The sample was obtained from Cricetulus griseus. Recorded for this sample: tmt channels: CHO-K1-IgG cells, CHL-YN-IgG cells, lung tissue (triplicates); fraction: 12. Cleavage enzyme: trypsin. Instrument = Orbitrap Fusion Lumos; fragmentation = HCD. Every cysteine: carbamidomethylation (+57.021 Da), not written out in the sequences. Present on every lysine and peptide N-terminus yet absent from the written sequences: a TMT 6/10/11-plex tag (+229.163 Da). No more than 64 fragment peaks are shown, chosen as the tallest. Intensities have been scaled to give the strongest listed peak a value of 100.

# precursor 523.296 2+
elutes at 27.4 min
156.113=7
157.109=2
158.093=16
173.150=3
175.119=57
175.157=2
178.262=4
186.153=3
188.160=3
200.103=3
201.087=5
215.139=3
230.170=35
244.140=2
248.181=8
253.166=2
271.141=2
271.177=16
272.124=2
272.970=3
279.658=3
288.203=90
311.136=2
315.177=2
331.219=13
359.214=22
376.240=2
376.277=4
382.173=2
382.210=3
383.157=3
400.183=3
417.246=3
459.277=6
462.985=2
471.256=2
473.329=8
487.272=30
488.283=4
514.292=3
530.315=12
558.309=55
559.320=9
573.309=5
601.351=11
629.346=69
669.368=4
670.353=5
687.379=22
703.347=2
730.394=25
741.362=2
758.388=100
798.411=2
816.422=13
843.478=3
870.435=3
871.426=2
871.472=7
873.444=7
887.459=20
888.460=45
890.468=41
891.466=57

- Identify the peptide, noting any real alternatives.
  EQAAELR (confident, 99%)

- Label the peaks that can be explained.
  157.11 (y1-H2O); 158.09 (y1-NH3); 175.12 (y1); 200.10 (internal-QA); 201.09 (internal-AE); 230.17 (intact tag); 271.14 (internal-QAA); 271.18 (y2-NH3); 272.12 (internal-AAE); 288.20 (y2); 331.22 (a1); 359.21 (b1); 400.18 (internal-QAAE); 417.25 (y3); 459.28 (a2); 471.26 (y4-NH3); 487.27 (b2); 488.28 (y4); 514.29 (prec-H2O^2+); 530.32 (a3); 558.31 (b3); 559.32 (y5); 601.35 (a4); 629.35 (b4); 669.37 (y6-H2O); 670.35 (y6-NH3); 687.38 (y6); 730.39 (a5); 741.36 (b5-NH3); 758.39 (b5); 843.48 (a6); 871.47 (b6)